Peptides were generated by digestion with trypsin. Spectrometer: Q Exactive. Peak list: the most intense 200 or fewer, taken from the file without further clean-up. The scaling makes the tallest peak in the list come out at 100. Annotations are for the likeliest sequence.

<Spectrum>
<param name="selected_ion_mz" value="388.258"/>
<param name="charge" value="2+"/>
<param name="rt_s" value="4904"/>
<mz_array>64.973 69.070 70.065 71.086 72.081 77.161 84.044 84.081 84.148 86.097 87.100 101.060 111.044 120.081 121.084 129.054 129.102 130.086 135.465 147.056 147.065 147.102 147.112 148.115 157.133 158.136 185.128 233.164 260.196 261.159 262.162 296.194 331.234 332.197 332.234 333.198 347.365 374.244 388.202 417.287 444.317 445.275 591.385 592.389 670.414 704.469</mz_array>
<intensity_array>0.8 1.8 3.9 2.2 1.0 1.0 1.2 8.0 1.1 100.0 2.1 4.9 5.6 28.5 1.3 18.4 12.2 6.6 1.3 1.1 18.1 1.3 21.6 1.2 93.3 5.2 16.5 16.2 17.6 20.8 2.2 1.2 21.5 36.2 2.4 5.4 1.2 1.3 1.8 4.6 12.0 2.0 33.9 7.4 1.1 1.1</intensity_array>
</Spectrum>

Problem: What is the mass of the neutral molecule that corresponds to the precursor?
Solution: The neutral mass is 774.501 Da, from (m/z − 1.00728) × 2.

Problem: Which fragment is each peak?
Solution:
mz,ion
147.112,y1 +K
260.196,y2 +L
331.234,y3 +A
444.317,y4 +L
591.385,y5 +F
296.194,y5^2
704.469,y6 +I
185.128,b2 +AI
332.197,b3 +F
445.275,b4 +L
129.102,y1-18
130.086,y1-17
157.133,a2
417.287,a4
233.164,int IF-28
261.159,int IF
374.244,int IFL
84.081,imm. K-17
86.097,imm. L/I
120.081,imm. F
87.100,imm. L/I iso1
121.084,imm. F iso1
148.115,y1 iso1
158.136,a2 iso1
262.162,int IF iso1
332.234,y3 iso1
333.198,b3 iso1
592.389,y5 iso1

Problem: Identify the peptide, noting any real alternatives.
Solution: AIFLALK 0.99

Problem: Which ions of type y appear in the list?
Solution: y1, y2, y3, y4, y5 and y6.

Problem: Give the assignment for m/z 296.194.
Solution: Assignment for m/z 296.194: y5^2, i.e. the last 5 residues (FLALK), charge 2+.

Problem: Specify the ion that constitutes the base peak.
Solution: mz=86.097; ion=imm. L/I; description=the immonium ion of leucine or isoleucine